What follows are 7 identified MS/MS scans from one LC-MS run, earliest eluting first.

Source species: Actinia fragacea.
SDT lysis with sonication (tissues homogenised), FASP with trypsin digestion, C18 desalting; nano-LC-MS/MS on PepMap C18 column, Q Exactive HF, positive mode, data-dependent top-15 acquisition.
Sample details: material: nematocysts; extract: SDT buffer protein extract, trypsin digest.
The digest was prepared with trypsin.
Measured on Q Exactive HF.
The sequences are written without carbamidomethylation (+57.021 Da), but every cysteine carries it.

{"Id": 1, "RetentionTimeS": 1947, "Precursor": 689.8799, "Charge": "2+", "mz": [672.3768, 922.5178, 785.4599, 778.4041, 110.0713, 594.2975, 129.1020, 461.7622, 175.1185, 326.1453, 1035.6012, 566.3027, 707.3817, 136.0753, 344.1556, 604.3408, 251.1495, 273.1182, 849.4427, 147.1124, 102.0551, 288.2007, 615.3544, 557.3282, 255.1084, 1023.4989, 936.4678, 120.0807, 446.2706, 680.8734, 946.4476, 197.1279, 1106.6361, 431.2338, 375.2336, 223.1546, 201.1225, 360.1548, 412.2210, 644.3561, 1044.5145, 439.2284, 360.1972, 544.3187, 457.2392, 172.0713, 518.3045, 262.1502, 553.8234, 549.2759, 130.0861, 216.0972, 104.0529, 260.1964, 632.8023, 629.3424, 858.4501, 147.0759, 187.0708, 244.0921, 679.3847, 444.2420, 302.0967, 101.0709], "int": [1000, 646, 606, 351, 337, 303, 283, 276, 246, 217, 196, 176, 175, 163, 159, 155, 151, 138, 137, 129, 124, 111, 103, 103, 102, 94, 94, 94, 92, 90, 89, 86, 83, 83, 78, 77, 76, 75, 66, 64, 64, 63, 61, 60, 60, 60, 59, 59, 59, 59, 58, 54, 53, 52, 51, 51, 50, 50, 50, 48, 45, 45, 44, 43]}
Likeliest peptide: GNTALHIGALAGQR
How sure: 99%
Calculated monoisotopic mass: 1377.7477 Da
Bond coverage: 11 of 13
Assignments:
175.12 y1 +R
360.20 y3 +GQ
431.23 y4 +A
544.32 y5 +L
615.35 y6 +A
672.38 y7 +G
785.46 y8 +I
922.52 y9 +H
461.76 y9(2+)
1035.60 y10 +L
518.30 y10(2+)
1106.64 y11 +A
553.82 y11(2+)
604.34 y12(2+) +T
172.07 b2 +GN
273.12 b3 +T
344.16 b4 +A
457.24 b5 +L
594.30 b6 +H
707.38 b7 +I
255.11 b3-H2O
326.15 b4-H2O
439.23 b5-H2O
566.30 a6
679.38 a7
680.87 precursor-H2O(2+)
216.10 int(NT)
223.15 int(LH-CO)
251.15 int(LH)
101.07 imm Q
110.07 imm H

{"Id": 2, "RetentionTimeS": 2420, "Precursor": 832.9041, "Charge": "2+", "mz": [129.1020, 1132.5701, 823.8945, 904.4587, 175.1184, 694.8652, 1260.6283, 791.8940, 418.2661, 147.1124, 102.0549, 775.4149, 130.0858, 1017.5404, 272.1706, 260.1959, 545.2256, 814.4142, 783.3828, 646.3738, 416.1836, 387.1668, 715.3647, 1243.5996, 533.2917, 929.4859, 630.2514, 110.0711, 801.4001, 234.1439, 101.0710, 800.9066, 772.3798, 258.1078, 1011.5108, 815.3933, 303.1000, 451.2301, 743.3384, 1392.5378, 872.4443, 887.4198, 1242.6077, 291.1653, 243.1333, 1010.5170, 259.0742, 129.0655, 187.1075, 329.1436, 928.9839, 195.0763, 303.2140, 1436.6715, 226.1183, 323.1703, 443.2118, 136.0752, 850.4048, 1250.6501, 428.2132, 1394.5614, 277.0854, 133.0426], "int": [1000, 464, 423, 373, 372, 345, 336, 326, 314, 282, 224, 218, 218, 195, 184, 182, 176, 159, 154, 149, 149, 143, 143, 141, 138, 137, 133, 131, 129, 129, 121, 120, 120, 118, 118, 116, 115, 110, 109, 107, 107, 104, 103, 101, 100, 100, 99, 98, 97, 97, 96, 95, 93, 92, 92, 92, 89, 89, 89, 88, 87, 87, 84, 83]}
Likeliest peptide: EM[Oxidation]KQDIEELDSALK
How sure: 99%
Calculated monoisotopic mass: 1663.7975 Da
Bond coverage: 11 of 13
Assignments:
147.11 y1 +K
260.20 y2 +L
418.27 y4 +SA
533.29 y5 +D
646.37 y6 +L
775.41 y7 +E
904.46 y8 +E
1017.54 y9 +I
1132.57 y10 +D
1260.63 y11 +Q
694.87 y12(2+) +K
277.09 b2 +EM[Oxidation]
129.10 y1-H2O
130.09 y1-NH3
1242.61 y11-H2O
1243.60 y11-NH3
259.07 b2-H2O
387.17 b3-H2O
630.25 b5-H2O
743.34 b6-H2O
102.05 a1
800.91 precursor-CH4SO(2+)
823.89 precursor-H2O(2+)
243.13 int(IE)
101.07 imm Q

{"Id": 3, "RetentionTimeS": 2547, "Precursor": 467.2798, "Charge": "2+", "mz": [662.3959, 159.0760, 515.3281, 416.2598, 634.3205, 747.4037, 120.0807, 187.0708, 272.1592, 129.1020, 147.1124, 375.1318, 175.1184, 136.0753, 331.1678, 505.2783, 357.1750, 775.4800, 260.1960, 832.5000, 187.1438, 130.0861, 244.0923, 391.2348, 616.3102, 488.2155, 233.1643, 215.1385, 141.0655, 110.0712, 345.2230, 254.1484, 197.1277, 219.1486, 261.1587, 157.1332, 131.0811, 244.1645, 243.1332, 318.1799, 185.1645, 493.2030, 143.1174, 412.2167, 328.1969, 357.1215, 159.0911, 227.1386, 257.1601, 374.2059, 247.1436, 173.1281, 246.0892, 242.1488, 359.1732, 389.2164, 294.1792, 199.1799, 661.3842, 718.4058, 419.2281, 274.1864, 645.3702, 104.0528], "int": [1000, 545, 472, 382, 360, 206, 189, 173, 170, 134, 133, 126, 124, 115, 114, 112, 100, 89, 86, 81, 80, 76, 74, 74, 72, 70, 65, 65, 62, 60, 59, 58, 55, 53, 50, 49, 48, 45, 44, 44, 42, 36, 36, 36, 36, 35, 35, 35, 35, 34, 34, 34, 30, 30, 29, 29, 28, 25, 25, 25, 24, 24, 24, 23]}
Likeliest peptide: TGIFVAAVR
How sure: 99%
Calculated monoisotopic mass: 932.5444 Da
Bond coverage: 8 of 8
Assignments:
175.12 y1 +R
274.19 y2 +V
345.22 y3 +A
416.26 y4 +A
515.33 y5 +V
662.40 y6 +F
775.48 y7 +I
832.50 y8 +G
159.08 b2 +TG
272.16 b3 +I
419.23 b4 +F
257.16 y2-NH3
328.20 y3-NH3
645.37 y6-NH3
141.07 b2-H2O
254.15 b3-H2O
131.08 a2
244.16 a3
391.23 a4
219.15 int(FV-CO)
233.16 int(IF-CO)
242.15 int(VAA)
247.14 int(FV)
261.16 int(IF)
318.18 int(GIF)
389.22 int(FVAA)
120.08 imm F

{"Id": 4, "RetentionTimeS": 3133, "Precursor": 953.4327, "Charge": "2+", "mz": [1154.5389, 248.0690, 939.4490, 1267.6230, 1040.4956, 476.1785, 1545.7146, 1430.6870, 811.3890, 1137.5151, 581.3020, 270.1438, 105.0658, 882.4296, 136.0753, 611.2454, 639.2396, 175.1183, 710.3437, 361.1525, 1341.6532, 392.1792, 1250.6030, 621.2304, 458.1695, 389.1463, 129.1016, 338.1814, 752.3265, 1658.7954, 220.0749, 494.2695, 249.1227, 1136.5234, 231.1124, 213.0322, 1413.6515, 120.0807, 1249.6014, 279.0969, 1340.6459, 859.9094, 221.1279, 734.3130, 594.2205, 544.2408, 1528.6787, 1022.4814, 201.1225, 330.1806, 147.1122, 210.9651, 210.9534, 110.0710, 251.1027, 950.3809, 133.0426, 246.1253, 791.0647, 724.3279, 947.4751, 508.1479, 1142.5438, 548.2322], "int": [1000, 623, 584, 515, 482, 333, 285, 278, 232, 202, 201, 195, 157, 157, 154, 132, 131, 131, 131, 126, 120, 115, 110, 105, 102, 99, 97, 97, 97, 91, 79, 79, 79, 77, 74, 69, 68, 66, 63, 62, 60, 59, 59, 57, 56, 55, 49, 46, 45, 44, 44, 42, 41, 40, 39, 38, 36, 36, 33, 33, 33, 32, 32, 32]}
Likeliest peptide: SCLDYLNTGATESGVYR
How sure: 99%
Calculated monoisotopic mass: 1904.8574 Da
Bond coverage: 14 of 16
Assignments:
175.12 y1 +R
338.18 y2 +Y
494.27 y4 +GV
581.30 y5 +S
710.34 y6 +E
811.39 y7 +T
882.43 y8 +A
939.45 y9 +G
1040.50 y10 +T
1154.54 y11 +N
1267.62 y12 +L
1430.69 y13 +Y
1545.71 y14 +D
1658.80 y15 +L
248.07 b2 +SC
361.15 b3 +L
476.18 b4 +D
639.24 b5 +Y
752.33 b6 +L
1022.48 y10-H2O
1136.52 y11-H2O
1137.52 y11-NH3
1249.60 y12-H2O
1250.60 y12-NH3
1413.65 y13-NH3
1528.68 y14-NH3
458.17 b4-H2O
621.23 b5-H2O
734.31 b6-H2O
950.38 b8-NH3
220.07 a2
611.25 a5
724.33 a6
251.10 int(DY-CO)
279.10 int(DY)
389.15 int(CLD)
392.18 int(LDY)
133.04 imm C(cam)
136.08 imm Y

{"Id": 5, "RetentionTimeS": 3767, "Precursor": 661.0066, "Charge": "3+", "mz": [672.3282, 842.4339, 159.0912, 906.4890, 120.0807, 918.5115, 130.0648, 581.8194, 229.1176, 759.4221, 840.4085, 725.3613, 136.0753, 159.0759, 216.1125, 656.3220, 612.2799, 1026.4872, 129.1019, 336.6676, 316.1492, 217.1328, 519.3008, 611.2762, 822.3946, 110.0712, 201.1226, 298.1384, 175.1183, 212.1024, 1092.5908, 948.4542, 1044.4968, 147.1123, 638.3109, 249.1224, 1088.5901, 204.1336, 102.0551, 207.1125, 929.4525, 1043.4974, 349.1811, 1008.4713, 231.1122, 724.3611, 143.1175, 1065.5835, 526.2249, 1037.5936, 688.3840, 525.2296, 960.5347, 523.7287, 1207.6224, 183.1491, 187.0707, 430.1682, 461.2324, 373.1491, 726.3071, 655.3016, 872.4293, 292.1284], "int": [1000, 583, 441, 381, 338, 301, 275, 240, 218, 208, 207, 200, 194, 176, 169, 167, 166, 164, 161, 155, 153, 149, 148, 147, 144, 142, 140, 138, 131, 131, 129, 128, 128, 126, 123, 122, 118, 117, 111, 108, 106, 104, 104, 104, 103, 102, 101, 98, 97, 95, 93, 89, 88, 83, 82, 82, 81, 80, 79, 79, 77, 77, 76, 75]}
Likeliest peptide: LPDTQTPSWLGLPNNAEK
How sure: 90%
Calculated monoisotopic mass: 1979.9953 Da
Bond coverage: 7 of 17
Assignments:
147.11 y1 +K
461.23 y4 +NAE
672.33 y6 +PN
336.67 y6(2+)
842.43 y8 +GL
656.32 b6
840.41 b8 +PS
1026.49 b9 +W
129.10 y1-H2O
655.30 y6-NH3
638.31 b6-H2O
822.39 b8-H2O
1008.47 b9-H2O
183.15 a2
526.22 int(PNNAE)
102.06 imm E
159.09 imm W

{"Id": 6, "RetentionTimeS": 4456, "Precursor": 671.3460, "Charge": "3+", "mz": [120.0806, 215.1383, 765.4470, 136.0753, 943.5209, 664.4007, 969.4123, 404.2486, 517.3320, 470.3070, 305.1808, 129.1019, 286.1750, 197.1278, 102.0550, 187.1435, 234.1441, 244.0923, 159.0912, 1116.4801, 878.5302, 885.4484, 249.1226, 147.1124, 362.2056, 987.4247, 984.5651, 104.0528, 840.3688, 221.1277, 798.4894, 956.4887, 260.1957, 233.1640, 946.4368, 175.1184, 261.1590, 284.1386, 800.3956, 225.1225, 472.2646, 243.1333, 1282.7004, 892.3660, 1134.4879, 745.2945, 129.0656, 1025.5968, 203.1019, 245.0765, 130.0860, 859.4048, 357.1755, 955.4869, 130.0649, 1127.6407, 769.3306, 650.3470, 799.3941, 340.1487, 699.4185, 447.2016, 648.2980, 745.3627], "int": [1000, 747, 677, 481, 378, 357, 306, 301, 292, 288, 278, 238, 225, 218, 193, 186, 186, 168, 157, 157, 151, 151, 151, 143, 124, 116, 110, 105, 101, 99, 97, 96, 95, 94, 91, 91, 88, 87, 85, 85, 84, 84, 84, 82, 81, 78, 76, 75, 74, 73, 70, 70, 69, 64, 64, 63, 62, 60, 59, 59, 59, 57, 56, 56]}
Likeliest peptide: EIDEDKGAEFLTFIVASK
How sure: 99%
Calculated monoisotopic mass: 2011.0150 Da
Bond coverage: 11 of 17
Assignments:
147.11 y1 +K
234.14 y2 +S
305.18 y3 +A
404.25 y4 +V
517.33 y5 +I
664.40 y6 +F
765.45 y7 +T
878.53 y8 +L
1025.60 y9 +F
1282.70 y12 +GAE
885.45 y16(2+)
243.13 b2 +EI
987.42 b9
1134.49 b10 +F
129.10 y1-H2O
130.09 y1-NH3
225.12 b2-H2O
340.15 b3-H2O
769.33 b7-H2O
840.37 b8-H2O
969.41 b9-H2O
1116.48 b10-H2O
102.06 a1
215.14 a2
129.07 int(GA)
221.13 int(TF-CO)
233.16 int(FL-CO)
245.08 int(DE)
249.12 int(TF)
261.16 int(FL)
362.21 int(FLT)
120.08 imm F

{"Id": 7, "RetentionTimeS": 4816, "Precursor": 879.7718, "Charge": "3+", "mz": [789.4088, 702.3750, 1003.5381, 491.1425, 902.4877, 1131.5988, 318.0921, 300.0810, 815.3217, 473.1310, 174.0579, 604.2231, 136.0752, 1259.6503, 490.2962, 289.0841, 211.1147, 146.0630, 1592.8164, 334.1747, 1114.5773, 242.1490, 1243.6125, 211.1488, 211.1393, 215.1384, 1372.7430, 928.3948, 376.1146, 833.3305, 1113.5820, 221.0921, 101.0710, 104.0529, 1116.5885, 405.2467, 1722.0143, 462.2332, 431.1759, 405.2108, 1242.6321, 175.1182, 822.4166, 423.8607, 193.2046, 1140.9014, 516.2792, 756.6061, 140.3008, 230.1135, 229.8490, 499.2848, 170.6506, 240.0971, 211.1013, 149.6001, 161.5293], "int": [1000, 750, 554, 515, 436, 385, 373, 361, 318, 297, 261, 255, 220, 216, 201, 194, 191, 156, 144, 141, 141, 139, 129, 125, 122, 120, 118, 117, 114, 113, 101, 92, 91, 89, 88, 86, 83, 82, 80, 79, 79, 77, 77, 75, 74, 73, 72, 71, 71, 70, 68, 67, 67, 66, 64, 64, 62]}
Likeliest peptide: [Acetyl]-MDSDLQTLVGYLQQTLSPDTTIR
How sure: 99%
Calculated monoisotopic mass: 2636.3003 Da
Bond coverage: 16 of 22
Assignments:
175.12 y1 +R
490.30 y4 +TTI
702.38 y6 +PD
789.41 y7 +S
902.49 y8 +L
1003.54 y9 +T
1131.60 y10 +Q
1259.65 y11 +Q
1372.74 y12 +L
1592.82 y14 +GY
174.06 b1 +[Acetyl]-M
289.08 b2 +D
376.11 b3 +S
491.14 b4 +D
604.22 b5 +L
833.33 b7 +QT
1113.58 y10-H2O
1114.58 y10-NH3
1242.63 y11-NH3
473.13 b4-H2O
815.32 b7-H2O
928.39 b8-H2O
146.06 a1
215.14 int(TL)
221.09 int(GY)
230.11 int(QT)
242.15 int(LQ)
300.08 int(DSD-H2O)
318.09 int(DSD)
334.17 int(GYL)
405.21 int(YLQ)
431.18 int(DSDL)
462.23 int(GYLQ)
101.07 imm Q
104.05 imm M
136.08 imm Y